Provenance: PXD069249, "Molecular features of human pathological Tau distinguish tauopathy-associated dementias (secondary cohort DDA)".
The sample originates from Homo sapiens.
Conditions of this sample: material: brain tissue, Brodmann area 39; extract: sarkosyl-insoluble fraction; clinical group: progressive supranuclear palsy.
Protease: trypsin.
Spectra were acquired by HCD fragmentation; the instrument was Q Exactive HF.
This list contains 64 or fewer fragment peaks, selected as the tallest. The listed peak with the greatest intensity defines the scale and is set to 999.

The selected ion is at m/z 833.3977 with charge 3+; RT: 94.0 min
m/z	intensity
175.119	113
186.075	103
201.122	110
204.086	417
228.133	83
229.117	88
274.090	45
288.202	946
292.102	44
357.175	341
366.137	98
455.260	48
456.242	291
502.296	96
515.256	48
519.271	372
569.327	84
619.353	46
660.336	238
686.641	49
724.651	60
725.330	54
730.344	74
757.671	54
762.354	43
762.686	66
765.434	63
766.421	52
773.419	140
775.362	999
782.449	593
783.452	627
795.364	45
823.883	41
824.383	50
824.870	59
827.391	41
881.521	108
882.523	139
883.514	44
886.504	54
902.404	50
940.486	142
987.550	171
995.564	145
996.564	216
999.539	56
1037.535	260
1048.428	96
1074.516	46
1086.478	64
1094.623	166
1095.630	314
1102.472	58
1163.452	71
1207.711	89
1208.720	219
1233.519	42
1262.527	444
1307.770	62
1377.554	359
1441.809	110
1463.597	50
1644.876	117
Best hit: LNNITIIGPLDMK carrying about 1054 Da of N-glycan of unsettled composition, taking the precursor as the M+2 isotope peak
Posterior probability: 90%
Next best: nothing close
Neutral mass: 2497.171 Da
Fragment matches:
186.075 → oxonium HexNAc-H2O
204.086 → oxonium HexNAc
228.133 → b(2)
366.137 → oxonium HexHexNAc
455.260 → b(4)
660.336 → y(6)
773.419 → y(7)
886.504 → y(8)
987.550 → y(9)
1441.809 → Y0
1644.876 → Y1